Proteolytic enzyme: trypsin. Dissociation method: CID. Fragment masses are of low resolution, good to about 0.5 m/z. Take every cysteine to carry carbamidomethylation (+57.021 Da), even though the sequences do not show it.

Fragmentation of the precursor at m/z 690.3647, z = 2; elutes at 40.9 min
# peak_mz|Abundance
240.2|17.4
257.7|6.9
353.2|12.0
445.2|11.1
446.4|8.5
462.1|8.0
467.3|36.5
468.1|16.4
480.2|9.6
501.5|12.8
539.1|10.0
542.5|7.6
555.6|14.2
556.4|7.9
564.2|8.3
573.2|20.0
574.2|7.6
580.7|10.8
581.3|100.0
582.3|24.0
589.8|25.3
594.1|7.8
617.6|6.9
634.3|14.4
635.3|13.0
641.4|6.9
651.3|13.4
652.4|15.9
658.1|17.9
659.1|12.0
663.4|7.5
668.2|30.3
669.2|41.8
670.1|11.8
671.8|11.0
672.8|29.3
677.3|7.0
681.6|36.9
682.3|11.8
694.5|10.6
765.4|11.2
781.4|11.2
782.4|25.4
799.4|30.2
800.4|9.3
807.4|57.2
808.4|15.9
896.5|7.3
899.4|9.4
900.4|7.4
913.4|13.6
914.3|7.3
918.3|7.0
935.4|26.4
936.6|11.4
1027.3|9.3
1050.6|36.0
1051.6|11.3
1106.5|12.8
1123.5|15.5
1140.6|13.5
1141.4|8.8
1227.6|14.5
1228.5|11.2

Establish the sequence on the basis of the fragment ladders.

Precursor m/z = 690.3647, charge = 2+, neutral mass = 1378.715 Da.

Start at 19.018 (water plus a proton) and follow the y series from the C-terminus:
y 240.2: +221.2 = an unassigned stretch
y 353.2: +113.0 = L/I
y 467.3: +114.1 = N
y 581.3: +114.0 = N
y 694.5: +113.2 = L/I
y 807.4: +112.9 = L/I
y 935.4: +128.0 = K/Q
y 1050.6: +115.2 = D
Subtract the last y ion from the whole peptide (MH+): 329.1 = an unassigned stretch

Reading from the N-terminal end, the b series starts at a proton (1.007):
b 445.2: +444.2 = an unassigned stretch
b 573.2: +128.0 = K/Q
b 799.4: +226.2 = possibly E + P, or L/I + L/I (order not shown)
b 913.4: +114.0 = N
b 1027.3: +113.9 = N
b 1140.6: +113.3 = L/I
b 1227.6: +87.0 = S
MH+ - H2O - last b ion: 134.1 = an unassigned stretch

From these steps alone: [329.1 Da]D(K/Q)LLNNLS[134.1 Da]. L stands for leucine or isoleucine, which have the same mass.

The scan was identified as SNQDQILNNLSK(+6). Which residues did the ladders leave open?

Gap 329.1 -> SNQ (329.134)
Gap 134.1 -> K(+6) (134.115)
Total: 1378.715 Da calculated, 1378.715 Da from the precursor.

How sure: 99%
Assigned peaks: [(240.2, "y2"), (353.2, "y3"), (467.3, "y4"), (581.3, "y5"), (694.5, "y6"), (807.4, "y7"), (935.4, "y8"), (1050.6, "y9"), (589.8, "y10^2+"), (445.2, "b4"), (573.2, "b5"), (799.4, "b7"), (913.4, "b8"), (1027.3, "b9"), (1140.6, "b10"), (1227.6, "b11"), (677.3, "y6-NH3"), (668.2, "b6-H2O"), (781.4, "b7-H2O"), (782.4, "b7-NH3"), (896.5, "b8-NH3"), (1123.5, "b10-NH3"), (681.6, "precursor-H2O^2+"), (574.2, "b5 M+1"), (582.3, "y5 M+1"), (800.4, "b7 M+1"), (808.4, "y7 M+1"), (914.3, "b8 M+1"), (936.6, "y8 M+1"), (1051.6, "y9 M+1"), (1228.5, "b11 M+1")]